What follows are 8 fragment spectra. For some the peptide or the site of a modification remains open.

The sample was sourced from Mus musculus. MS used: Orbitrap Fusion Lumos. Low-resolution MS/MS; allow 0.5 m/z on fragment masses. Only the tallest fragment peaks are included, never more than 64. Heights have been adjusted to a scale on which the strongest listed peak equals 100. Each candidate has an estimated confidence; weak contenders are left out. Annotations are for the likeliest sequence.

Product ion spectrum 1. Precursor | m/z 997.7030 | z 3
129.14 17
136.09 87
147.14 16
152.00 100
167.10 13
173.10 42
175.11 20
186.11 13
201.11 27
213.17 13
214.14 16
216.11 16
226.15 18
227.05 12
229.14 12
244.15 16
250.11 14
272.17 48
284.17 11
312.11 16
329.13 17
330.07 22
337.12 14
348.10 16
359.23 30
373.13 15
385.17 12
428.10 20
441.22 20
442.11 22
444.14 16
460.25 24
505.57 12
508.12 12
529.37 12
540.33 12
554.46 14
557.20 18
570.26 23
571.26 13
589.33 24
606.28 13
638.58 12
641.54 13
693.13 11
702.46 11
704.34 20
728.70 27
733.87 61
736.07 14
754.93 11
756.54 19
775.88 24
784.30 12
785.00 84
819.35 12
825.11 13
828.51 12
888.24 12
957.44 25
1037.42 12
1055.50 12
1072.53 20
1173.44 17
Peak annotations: none made
Shortlist: none found

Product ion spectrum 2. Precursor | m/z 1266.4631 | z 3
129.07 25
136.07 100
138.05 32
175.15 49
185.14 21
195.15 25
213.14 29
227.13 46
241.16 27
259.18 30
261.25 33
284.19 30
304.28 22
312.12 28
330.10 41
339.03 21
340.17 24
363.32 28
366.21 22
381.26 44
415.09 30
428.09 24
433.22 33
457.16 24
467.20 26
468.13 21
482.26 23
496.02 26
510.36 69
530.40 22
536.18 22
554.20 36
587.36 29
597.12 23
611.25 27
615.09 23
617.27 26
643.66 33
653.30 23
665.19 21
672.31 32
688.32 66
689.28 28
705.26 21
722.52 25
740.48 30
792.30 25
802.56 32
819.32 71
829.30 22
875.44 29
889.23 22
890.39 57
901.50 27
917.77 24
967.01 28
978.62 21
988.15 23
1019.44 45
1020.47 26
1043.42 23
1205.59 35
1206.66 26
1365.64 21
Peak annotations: none made
Shortlist: unidentified

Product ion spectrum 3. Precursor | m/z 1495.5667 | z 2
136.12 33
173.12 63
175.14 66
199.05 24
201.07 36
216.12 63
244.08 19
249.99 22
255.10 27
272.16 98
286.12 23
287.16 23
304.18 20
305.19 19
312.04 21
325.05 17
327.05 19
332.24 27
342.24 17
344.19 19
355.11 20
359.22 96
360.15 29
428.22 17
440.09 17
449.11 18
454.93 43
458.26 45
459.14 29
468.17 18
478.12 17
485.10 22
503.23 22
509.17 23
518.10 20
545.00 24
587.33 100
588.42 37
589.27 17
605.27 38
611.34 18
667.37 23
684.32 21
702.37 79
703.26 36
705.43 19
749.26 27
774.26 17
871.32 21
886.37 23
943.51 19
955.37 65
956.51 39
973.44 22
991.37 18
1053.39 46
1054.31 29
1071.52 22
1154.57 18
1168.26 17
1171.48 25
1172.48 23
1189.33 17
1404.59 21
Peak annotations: none made
Shortlist: unknown

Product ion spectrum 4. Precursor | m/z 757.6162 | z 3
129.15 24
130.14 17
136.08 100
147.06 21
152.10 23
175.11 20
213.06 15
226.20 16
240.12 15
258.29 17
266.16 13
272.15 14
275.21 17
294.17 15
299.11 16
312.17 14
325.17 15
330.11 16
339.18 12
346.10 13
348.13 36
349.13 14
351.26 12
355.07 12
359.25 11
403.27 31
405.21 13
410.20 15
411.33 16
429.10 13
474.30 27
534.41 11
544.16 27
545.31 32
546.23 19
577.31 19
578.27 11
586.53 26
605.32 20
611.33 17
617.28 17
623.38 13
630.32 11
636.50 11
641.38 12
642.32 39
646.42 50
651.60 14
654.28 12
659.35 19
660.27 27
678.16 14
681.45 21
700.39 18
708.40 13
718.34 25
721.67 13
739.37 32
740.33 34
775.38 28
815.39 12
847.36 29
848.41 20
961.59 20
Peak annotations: 147.06: y1, 275.21: y3, 346.10: y4, 403.27: y5, 474.30: y6, 545.31: y7, 646.42: y8, 775.38: y9, 359.25: b3, 617.28: b5, 718.34: b6, 847.36: b7, 129.15: y1-H2O, 175.11: a2, 848.41: b7 M+1
Shortlist:
* SDREETES(ph)S(ph)EGEETAAGAGAK | 90%
PTMs: phosphorylation on S8 and phosphorylation on S9; Molecular formula: C81H133N25O47P2; Precursor error: +0.3 ppm

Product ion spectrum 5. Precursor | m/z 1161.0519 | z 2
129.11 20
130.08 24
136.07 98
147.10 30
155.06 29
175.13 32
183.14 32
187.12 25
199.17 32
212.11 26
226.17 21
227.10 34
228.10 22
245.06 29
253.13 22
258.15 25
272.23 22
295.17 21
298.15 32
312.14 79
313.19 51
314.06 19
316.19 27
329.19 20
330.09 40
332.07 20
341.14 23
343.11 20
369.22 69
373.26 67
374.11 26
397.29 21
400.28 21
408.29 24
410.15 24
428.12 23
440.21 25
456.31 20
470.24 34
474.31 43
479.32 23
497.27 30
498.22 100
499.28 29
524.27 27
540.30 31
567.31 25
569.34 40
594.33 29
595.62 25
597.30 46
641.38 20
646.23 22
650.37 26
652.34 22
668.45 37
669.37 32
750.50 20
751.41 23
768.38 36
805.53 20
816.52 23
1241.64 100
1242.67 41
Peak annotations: 147.10: y1, 373.26: y3, 474.31: y4, 816.52: y7, 1241.64: y11, 410.15: b3, 129.11: y1-H2O, 130.08: y1-NH3, 258.15: y2-H2O, 456.31: y4-H2O, 183.14: b2-H3PO4, 312.14: b3-H3PO4, 369.22: b4-H3PO4, 498.22: b5-H3PO4, 597.30: b6-H3PO4, 668.45: b7-H3PO4, 253.13: a2, 499.28: b5-H3PO4 M+1, 1242.67: y11 M+1
Shortlist:
* S(ph)LEGEVASQVPNTLNEVTPEK | 95%
PTMs: phosphorylation on S1; Molecular formula: C95H158N25O40P; Precursor error: +2.5 ppm

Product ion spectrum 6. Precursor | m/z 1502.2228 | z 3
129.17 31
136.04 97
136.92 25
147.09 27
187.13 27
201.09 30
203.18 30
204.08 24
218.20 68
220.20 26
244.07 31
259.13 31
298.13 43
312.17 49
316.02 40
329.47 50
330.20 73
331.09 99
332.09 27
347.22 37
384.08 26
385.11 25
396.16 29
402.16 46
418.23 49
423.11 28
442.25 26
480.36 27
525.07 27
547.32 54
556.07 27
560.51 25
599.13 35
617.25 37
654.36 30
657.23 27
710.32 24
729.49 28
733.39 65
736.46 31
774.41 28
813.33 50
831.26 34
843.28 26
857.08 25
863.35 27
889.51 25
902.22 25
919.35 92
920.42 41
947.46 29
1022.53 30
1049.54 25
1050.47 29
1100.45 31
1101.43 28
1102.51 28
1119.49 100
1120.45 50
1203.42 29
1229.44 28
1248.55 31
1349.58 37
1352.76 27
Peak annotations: 147.09: y1, 218.20: y2, 347.22: y3, 418.23: y4, 547.32: y5, 733.39: y7, 919.35: y9, 1119.49: y11, 560.51: y11++, 1248.55: y12, 1349.58: y13, 203.18: b2, 331.09: b3, 402.16: b4, 774.41: b8, 736.46: b14++, 129.17: y1-H2O, 201.09: y2-NH3, 384.08: b4-H2O, 843.28: b9-H3PO4, 1100.45: b11-H3PO4, 1229.44: b12-H3PO4, 920.42: y9 M+1, 1120.45: y11 M+1
Shortlist:
* SDQAEEGGS(ph)EKEGSS(ph)EKDEGEQEEEEGETEAEGEGEEAEAK | 45%
* SDQAEEGGS(ph)EKEGS(ph)SEKDEGEQEEEEGETEAEGEGEEAEAK | 40%
* SDQAEEGGSEKEGS(ph)S(ph)EKDEGEQEEEEGETEAEGEGEEAEAK | 10%
The peaks do not settle the modification site.

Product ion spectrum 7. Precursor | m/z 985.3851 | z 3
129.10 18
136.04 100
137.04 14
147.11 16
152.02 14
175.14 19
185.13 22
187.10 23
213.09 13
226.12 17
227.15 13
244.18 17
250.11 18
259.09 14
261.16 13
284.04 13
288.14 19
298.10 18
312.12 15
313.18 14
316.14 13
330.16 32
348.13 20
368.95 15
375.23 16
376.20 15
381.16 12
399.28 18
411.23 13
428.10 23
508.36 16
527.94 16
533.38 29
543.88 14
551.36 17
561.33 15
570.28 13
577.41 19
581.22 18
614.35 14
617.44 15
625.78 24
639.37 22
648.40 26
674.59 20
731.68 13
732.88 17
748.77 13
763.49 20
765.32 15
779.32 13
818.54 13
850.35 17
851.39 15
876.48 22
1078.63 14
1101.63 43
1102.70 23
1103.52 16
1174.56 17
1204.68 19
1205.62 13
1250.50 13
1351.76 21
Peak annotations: 175.14: y1, 533.38: y5, 648.40: y6, 763.49: y7, 876.48: y8, 1101.63: y10, 551.36: y10++, 1204.68: y11, 1351.76: y12, 288.14: b3, 375.23: b4, 581.22: b6-H3PO4, 561.33: b10-H3PO4++, 1250.50: b11-H3PO4, 625.78: b11-H3PO4++, 1102.70: y10 M+1, 1205.62: y11 M+1
Shortlist:
* ATDSHS(ph)DS(ph)EEELAAFCPQLDDSTVAR | 55%
* ATDS(ph)HSDS(ph)EEELAAFCPQLDDSTVAR | 15%
* ATDS(ph)HS(ph)DSEEELAAFCPQLDDSTVAR | 10%
* AT(ph)DS(ph)HSDSEEELAAFCPQLDDSTVAR | 10%
* anything else | 10%
The peaks do not settle the modification site.

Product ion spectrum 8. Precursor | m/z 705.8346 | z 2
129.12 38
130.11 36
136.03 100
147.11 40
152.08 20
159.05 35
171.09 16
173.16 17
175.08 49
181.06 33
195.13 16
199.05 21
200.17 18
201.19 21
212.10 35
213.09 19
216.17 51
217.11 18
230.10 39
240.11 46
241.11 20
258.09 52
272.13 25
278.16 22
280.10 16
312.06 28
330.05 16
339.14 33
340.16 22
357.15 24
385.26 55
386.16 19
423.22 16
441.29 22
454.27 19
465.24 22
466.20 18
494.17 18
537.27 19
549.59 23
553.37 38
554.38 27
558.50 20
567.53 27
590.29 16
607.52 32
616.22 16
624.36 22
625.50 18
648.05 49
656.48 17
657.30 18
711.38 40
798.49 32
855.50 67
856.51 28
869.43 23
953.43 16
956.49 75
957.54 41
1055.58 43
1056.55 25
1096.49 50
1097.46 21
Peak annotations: 175.08: y1, 385.26: y3, 953.43: y9, 258.09: b2, 357.15: b3, 454.27: y4-H3PO4, 553.37: y5-H3PO4, 624.36: y6-H3PO4, 711.38: y7-H3PO4, 798.49: y8-H3PO4, 855.50: y9-H3PO4, 956.49: y10-H3PO4, 1055.58: y11-H3PO4, 240.11: b2-H2O, 339.14: b3-H2O, 441.29: b4-NH3, 230.10: a2, 386.16: y3 M+1, 856.51: y9-H3PO4 M+1, 957.54: y10-H3PO4 M+1, 1056.55: y11-H3PO4 M+1
Shortlist:
* QEVTGSSAVS(ph)PIR | 98%
PTMs: phosphorylation on S10; Molecular formula: C55H96N17O24P; Precursor error: -0.4 ppm